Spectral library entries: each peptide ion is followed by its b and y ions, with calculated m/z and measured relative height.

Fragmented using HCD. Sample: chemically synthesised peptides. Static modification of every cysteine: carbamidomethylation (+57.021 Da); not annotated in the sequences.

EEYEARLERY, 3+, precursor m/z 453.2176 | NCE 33
182.081 6 y1+
259.092 2 b2+
338.182 5 y2+
368.709 5 y5++
404.227 57 y6++
467.225 4 y3+
468.749 100 y7++
550.280 75 y8++
580.309 7 y4+
614.801 12 y9++

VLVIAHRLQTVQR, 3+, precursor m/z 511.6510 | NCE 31
175.119 3 y1+
213.160 29 b2+
312.228 6 b3+
450.772 2 y7++
503.294 1 y4+
519.302 15 y8++
554.820 45 y9++
611.362 67 y10++
631.352 1 y5+
660.897 100 y11++
717.439 19 y12++
744.436 1 y6+

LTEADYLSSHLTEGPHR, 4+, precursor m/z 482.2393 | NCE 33
137.082 8 y3+++
175.119 25 y1+
205.119 3 y3++
215.139 27 b2+
233.630 9 y4++
312.178 6 y2+
316.167 3 y8+++
344.182 2 b3+
345.177 2 y9+++
348.675 3 y6++
374.188 4 y10+++
405.217 2 y7++
409.231 13 y3+
411.883 3 y11+++
415.219 1 b4+
466.252 62 y4+
473.746 47 y8++
504.579 1 y13+++
517.262 27 y9++
528.258 4 y14+++
530.246 4 b5+
560.778 100 y10++
595.295 29 y5+
617.320 71 y11++
693.309 2 b6+
696.342 90 y6+
698.852 43 y12++
756.365 40 y13++
791.884 53 y14++
809.426 59 y7+
856.405 6 y15++
946.485 17 y8+
1033.517 12 y9+
1117.516 2 b10+
1120.549 23 y10+
1233.633 3 y11+

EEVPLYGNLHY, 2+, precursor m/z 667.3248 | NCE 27
259.092 85 b2+
319.140 9 y2+
358.161 14 b3+
432.224 2 y3+
488.748 97 y8++
538.282 13 y9++
546.267 2 y4+
603.289 22 y5+
766.352 34 y6+
879.436 10 y7+
976.489 100 y8+
1075.557 6 y9+

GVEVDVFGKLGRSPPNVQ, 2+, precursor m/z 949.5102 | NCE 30
147.076 56 y1+
157.097 44 b2+
286.140 56 b3+
385.208 17 b4+
457.241 17 y4+
500.235 56 b5+
554.293 72 y5+
599.304 50 b6+
641.325 11 y6+
650.362 17 y12++
699.896 28 y13++
721.394 11 b14++
746.372 11 b7+
757.410 11 y14++
806.944 22 y15++
826.941 33 b16++
854.448 83 y8+
871.465 17 y16++
876.476 56 b17++
967.532 67 y9+
1044.572 28 b10+
1095.627 17 y10+
1152.648 83 y11+
1257.695 22 b12+
1299.717 100 y12+
1344.727 28 b13+
1398.785 17 y13+
1513.812 33 y14+
1612.881 11 y15+

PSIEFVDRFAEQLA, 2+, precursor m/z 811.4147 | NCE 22
185.092 3 b2+
203.139 4 y2+
298.176 3 b3+
331.198 6 y3+
427.219 7 b4+
460.240 5 y4+
531.277 2 y5+
574.287 3 b5+
581.798 1 b10++
646.320 4 b11++
673.356 3 b6+
678.346 2 y6+
710.349 100 b12++
719.372 1 y12++
766.891 68 b13++
788.383 4 b7+
834.447 3 y7+
944.484 3 b8+
949.474 5 y8+
1048.542 5 y9+
1091.552 4 b9+
1162.589 10 b10+
1195.611 6 y10+
1291.632 10 b11+
1324.653 4 y11+
1419.690 5 b12+
1524.769 1 y13+